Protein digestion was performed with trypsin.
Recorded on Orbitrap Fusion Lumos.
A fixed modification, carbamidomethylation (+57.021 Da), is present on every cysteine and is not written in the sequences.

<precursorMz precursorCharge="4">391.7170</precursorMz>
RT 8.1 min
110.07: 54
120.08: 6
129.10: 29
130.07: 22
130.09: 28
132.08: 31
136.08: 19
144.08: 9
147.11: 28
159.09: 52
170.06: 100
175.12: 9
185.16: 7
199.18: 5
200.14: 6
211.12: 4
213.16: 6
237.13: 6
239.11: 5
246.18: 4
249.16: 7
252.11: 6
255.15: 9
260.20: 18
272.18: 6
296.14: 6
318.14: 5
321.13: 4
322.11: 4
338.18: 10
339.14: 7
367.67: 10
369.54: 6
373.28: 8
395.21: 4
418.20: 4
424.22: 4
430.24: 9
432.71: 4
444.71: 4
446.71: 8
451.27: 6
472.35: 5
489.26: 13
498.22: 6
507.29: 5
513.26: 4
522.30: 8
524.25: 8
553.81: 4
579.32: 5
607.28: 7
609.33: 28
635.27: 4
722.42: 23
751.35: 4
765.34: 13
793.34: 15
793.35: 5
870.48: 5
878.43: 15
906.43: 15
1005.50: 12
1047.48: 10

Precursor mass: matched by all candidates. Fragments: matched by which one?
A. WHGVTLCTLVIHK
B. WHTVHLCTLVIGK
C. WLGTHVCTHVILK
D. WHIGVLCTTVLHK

Candidate C. How many b and y ions does each candidate match? 2 for A, 1 for B, 7 for C and 1 for D.

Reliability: 0.99
Peak assignments: imm H at 110.07, y1-H2O at 129.10, y1-NH3 at 130.09, y1 at 147.11, imm W at 159.09, y2 at 260.20, a2 at 272.18, internal GTH at 296.14, internal THV at 338.18, y9^3 at 369.54, y3 at 373.28, internal THVI at 451.27, y4 at 472.35, y9^2 at 553.81, y7 at 870.48